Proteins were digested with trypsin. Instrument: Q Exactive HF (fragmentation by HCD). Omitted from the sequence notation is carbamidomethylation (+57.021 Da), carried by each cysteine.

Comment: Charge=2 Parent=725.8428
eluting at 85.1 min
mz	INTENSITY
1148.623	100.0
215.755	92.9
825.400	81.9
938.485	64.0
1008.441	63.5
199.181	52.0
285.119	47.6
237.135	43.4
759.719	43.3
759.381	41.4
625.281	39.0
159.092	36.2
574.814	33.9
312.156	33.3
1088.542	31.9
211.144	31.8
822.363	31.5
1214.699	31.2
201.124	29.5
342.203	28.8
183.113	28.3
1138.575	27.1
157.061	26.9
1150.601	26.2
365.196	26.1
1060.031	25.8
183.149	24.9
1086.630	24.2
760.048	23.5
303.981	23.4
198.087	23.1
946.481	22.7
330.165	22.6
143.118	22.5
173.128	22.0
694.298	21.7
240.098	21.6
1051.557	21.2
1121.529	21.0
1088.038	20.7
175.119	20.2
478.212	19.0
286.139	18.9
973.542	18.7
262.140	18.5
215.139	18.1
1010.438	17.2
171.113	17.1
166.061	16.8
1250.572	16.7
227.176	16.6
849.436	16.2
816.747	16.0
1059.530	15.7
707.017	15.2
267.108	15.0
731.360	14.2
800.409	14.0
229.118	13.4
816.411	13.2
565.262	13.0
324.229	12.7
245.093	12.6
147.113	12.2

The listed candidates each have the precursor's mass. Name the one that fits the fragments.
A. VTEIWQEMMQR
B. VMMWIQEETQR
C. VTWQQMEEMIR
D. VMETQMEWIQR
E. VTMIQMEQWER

The answer is VTEIWQEMMQR, option A.

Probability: 99%
Ions assigned: 159.092: imm W | 173.128: a2 | 175.119: y1 | 183.113: b2-H2O | 201.124: b2 | 312.156: b3-H2O | 330.165: b3 | 565.262: y4 | 694.298: y5 | 822.363: y6 | 1008.441: y7 | 1121.529: y8 | 1250.572: y9
Probable second peptide in the scan: GASSPLITVFTDDK, 2+, precursor 725.87. Ions: 147.113: y1 | 262.140: y2 | 478.212: y4 | 625.281: y5 | 825.400: y7 | 938.485: y8 | 973.542: b10 | 1148.623: y10